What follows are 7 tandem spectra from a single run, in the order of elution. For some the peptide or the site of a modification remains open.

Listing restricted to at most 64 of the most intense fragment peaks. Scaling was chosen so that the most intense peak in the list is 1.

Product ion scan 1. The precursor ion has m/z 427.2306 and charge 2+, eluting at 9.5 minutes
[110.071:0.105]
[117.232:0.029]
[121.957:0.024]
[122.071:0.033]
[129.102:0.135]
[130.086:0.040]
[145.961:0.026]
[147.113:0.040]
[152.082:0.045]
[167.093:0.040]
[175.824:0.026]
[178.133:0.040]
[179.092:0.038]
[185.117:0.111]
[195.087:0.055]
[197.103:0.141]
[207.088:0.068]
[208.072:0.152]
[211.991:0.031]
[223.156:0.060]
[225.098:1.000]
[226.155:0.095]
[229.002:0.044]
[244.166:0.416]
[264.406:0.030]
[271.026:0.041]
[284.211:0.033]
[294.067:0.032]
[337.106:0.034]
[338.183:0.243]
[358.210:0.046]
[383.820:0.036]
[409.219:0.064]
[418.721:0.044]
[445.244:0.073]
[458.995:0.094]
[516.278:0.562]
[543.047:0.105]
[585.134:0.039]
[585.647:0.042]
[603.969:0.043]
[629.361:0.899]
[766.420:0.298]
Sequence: SHIASNPK
Reliability: 0.99
Also possible: none
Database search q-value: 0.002
Neutral mass: 852.447 Da
Residues whose order the peaks leave open: none
Annotated peaks: 147.113 -> y1; 244.166 -> y2; 358.210 -> y3; 445.244 -> y4; 516.278 -> y5; 629.361 -> y6; 766.420 -> y7; 225.098 -> b2; 338.183 -> b3; 409.219 -> b4; 129.102 -> y1-18; 130.086 -> y1-17; 226.155 -> y2-18; 207.088 -> b2-18; 197.103 -> a2; 418.721 -> parent-17^2+; 110.071 -> Imm-H

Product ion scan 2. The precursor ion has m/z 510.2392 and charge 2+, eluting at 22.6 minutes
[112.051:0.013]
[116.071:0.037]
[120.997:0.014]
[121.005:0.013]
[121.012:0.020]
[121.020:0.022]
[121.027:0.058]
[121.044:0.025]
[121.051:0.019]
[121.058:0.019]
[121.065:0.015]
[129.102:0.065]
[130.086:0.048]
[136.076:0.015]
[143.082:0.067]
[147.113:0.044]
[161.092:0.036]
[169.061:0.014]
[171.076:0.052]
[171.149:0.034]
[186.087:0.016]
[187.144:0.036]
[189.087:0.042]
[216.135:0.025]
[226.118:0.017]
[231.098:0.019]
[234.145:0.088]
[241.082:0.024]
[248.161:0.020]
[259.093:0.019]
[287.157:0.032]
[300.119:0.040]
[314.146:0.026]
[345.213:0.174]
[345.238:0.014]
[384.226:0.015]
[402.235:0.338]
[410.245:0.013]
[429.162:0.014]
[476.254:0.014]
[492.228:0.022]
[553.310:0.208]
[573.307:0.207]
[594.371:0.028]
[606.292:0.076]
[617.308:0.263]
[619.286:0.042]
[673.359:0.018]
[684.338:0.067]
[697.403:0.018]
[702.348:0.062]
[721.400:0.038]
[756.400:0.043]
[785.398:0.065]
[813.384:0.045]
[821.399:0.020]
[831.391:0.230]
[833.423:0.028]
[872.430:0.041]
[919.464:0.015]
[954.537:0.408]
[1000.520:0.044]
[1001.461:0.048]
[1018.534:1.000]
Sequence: STEEPMPTK
Reliability: 0.99
Also possible: none
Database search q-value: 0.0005
Neutral mass: 1018.464 Da
Residues whose order the peaks leave open: S1-T2
Annotated peaks: 147.113 -> y1; 248.161 -> y2; 345.213 -> y3; 476.254 -> y4; 573.307 -> y5; 287.157 -> y5^2+; 702.348 -> y6; 831.391 -> y7; 189.087 -> b2; 129.102 -> y1-18; 130.086 -> y1-17; 684.338 -> y6-18; 813.384 -> y7-18; 171.076 -> b2-18; 300.119 -> b3-18; 429.162 -> b4-18; 161.092 -> a2
Probable second peptide in the scan: VVM[+15.9949]RDPASK, charge 2, m/z 509.77; its peaks: 234.145 -> y2; 402.235 -> y4; 617.308 -> b5; 673.359 -> y6; 785.398 -> b7; 872.430 -> b8; 919.464 -> y8

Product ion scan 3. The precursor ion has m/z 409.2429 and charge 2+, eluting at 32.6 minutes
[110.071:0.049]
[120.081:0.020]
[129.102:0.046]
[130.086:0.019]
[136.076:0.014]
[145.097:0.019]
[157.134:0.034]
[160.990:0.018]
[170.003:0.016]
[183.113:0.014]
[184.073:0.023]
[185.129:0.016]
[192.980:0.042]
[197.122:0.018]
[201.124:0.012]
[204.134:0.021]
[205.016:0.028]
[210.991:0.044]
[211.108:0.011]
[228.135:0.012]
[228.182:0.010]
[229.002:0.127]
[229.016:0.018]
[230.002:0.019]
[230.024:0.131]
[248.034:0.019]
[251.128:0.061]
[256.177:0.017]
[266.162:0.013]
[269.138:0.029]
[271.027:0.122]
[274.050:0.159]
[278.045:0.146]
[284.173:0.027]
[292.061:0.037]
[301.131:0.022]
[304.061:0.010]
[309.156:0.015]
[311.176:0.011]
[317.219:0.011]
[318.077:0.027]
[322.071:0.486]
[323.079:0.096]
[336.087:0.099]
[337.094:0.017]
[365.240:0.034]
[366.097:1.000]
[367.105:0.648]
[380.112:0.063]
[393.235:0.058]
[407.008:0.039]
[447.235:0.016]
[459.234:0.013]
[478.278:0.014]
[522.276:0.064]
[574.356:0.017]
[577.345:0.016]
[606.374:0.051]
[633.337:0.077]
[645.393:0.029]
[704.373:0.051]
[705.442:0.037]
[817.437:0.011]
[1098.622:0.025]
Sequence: TAASLGLGK
Reliability: 0.90
Also possible: none
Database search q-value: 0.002
Neutral mass: 816.471 Da
Residues whose order the peaks leave open: T1-A2, S4-G6, G8-K9
Annotated peaks: 204.134 -> y2; 317.219 -> y3; 574.356 -> y6; 645.393 -> y7; 129.102 -> y1-18; 130.086 -> y1-17; 145.097 -> a2

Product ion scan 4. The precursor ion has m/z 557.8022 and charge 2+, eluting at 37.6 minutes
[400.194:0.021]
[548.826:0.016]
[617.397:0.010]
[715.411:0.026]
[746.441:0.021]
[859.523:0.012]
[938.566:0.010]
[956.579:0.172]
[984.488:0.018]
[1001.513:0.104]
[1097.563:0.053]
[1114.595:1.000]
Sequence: RQDGLREQL
Reliability: 0.60
Also possible: something else, probability 0.40
Neutral mass: 1113.590 Da
Annotated peaks: 715.411 -> y6; 400.194 -> b3; 1114.595 -> parent

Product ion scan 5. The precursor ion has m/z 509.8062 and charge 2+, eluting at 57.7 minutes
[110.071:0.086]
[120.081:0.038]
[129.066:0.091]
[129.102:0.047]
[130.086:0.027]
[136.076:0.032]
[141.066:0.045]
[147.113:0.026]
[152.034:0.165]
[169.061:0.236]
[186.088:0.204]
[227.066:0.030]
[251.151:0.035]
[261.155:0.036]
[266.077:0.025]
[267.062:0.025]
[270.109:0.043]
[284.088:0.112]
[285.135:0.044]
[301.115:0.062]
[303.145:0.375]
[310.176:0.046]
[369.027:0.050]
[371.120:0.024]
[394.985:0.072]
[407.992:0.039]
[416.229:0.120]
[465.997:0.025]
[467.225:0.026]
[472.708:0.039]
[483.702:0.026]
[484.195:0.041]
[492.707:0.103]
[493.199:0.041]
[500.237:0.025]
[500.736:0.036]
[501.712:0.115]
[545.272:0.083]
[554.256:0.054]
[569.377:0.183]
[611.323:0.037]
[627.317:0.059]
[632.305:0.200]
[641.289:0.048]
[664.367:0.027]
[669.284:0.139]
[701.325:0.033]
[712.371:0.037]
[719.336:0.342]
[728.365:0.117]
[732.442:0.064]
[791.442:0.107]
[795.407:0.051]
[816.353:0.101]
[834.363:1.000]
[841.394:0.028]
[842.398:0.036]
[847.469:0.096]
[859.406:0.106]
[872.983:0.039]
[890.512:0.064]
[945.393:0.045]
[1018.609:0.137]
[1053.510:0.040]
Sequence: KVADVFLAR
Reliability: 0.65
Also possible: something else, probability 0.35
Neutral mass: 1017.598 Da
Annotated peaks: 791.442 -> y7; 890.512 -> y8; 1018.609 -> parent; 120.081 -> Imm-F
Probable second peptide in the scan: GQDSSEIHF, charge 2, m/z 510.23; its peaks: 186.088 -> b2; 301.115 -> b3; 303.145 -> y2; 416.229 -> y3; 545.272 -> y4; 632.305 -> y5; 719.336 -> y6; 834.363 -> y7

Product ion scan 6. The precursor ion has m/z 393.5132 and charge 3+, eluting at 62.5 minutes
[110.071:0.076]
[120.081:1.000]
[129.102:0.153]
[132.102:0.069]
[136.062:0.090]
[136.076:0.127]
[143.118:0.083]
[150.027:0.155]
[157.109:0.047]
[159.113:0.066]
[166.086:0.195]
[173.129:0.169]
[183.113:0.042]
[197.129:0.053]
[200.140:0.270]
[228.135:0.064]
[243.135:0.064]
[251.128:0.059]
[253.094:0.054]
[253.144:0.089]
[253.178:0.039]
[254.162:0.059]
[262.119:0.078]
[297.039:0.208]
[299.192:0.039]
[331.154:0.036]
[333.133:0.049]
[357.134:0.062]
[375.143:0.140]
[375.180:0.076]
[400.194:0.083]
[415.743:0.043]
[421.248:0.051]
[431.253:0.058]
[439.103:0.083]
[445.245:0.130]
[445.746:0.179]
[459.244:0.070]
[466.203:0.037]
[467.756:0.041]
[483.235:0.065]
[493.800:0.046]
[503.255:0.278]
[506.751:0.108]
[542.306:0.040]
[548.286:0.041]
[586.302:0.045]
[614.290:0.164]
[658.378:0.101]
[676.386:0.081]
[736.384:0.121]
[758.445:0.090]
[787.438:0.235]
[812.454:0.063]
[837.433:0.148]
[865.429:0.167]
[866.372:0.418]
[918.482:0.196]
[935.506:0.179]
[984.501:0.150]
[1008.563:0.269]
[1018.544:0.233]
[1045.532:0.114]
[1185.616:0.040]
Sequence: RQDVDHDFF
Reliability: 0.95
Also possible: none
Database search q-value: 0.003
Neutral mass: 1177.518 Da
Residues whose order the peaks leave open: R1-D3, V4-D5, H6-D7
Annotated peaks: 166.086 -> y1; 400.194 -> b3; 614.290 -> b5; 866.372 -> b7; 110.071 -> Imm-H; 120.081 -> Imm-F

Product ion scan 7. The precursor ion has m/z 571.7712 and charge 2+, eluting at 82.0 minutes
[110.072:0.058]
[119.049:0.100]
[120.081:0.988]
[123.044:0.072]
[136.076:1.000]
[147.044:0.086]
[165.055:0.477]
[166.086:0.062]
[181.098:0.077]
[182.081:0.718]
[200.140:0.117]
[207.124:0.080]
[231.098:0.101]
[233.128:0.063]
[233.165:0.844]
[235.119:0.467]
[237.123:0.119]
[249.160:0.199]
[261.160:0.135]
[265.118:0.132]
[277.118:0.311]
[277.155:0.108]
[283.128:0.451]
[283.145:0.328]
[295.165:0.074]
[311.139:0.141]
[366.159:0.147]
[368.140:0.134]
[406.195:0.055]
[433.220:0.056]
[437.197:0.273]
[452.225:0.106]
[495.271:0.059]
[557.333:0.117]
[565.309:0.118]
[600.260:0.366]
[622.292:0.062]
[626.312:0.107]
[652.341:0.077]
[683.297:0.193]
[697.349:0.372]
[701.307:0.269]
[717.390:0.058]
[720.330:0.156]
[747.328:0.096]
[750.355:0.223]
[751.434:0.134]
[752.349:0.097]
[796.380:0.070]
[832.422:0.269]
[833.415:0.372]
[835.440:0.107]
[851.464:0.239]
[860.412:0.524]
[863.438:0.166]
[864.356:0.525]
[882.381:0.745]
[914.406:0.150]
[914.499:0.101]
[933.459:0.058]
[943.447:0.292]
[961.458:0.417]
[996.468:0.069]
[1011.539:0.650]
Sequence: FLPHMAYTY
Reliability: 0.99
Also possible: none
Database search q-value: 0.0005
Neutral mass: 1141.528 Da
Residues whose order the peaks leave open: F1-L2, P3-H4
Annotated peaks: 182.081 -> y1; 283.128 -> y2; 882.381 -> y7; 261.160 -> b2; 495.271 -> b4; 626.312 -> b5; 697.349 -> b6; 860.412 -> b7; 961.458 -> b8; 265.118 -> y2-18; 943.447 -> b8-18; 233.165 -> a2; 832.422 -> a7; 933.459 -> a8; 207.124 -> int. PH-28; 235.119 -> int. PH; 366.159 -> int. PHM; 437.197 -> int. PHMA; 600.260 -> int. PHMAY; 701.307 -> int. PHMAYT; 110.072 -> Imm-H; 120.081 -> Imm-F; 136.076 -> Imm-Y

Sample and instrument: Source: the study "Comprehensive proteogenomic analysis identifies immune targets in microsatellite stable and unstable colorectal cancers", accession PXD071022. Species of origin: Homo sapiens. Experimental condition: material: primary tumor tissue (colon); clinical group: gastrointestinal stromal tumor; extract: HLA class I peptides (W6/32 immunoprecipitation). Note that the peptides were measured with no protease digestion. Measured on Orbitrap Ascend.